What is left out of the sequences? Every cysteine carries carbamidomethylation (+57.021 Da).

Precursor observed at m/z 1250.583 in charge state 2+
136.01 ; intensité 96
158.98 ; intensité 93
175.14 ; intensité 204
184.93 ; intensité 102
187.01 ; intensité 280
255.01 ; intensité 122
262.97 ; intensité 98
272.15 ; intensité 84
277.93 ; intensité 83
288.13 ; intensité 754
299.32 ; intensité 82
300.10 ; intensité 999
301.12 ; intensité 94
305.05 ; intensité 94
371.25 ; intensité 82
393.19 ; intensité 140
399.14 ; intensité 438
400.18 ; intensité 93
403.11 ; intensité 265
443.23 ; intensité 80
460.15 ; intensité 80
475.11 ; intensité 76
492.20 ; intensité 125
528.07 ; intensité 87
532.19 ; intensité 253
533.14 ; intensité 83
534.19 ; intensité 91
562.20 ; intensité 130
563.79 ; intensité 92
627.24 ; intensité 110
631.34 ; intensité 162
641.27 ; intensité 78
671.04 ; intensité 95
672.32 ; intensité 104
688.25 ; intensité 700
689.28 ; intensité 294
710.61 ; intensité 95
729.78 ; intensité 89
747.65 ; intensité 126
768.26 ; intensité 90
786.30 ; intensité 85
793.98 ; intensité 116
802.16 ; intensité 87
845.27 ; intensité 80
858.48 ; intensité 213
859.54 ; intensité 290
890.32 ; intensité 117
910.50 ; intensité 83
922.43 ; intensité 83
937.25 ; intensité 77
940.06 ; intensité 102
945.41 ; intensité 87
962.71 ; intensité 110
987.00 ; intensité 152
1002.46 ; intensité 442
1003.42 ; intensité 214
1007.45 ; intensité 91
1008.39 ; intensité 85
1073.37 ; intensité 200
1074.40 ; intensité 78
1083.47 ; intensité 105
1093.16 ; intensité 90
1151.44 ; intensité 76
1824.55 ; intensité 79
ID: DALVYNDYAGSGNSAGSGLGVEDIR - 99%
Modified residues: none
Formula: C105H162N30O41
Calculated mass: 2499.1514 Da
Explained intensity: 63%
Taxon: Saccharomyces cerevisiae
Measured neutral mass: 2499.151 Da
Labelled peaks: {"immonium Y": 136.01, "a2": 158.98, "y1": 175.14, "b2": 187.01, "a3": 272.15, "y2": 288.13, "b3": 300.10, "a4": 371.25, "b4": 399.14, "b4 13C": 400.18, "y3": 403.11, "y4": 532.19, "y4 13C": 533.14, "a5": 534.19, "b5": 562.20, "y5": 631.34, "y6": 688.25, "y6 13C": 689.28, "y8": 858.48, "b8-17": 937.25, "y9": 945.41, "y10": 1002.46, "y10 13C": 1003.42, "b9-18": 1007.45, "y11": 1073.37, "y11 13C": 1074.40, "b11-18": 1151.44}

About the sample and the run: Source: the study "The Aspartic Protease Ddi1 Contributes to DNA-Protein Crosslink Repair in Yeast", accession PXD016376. Sample: Saccharomyces cerevisiae. Enzymatic digestion was performed using trypsin. Measured on Orbitrap Fusion (HCD). Fragment masses are of low resolution, good to about 0.5 m/z.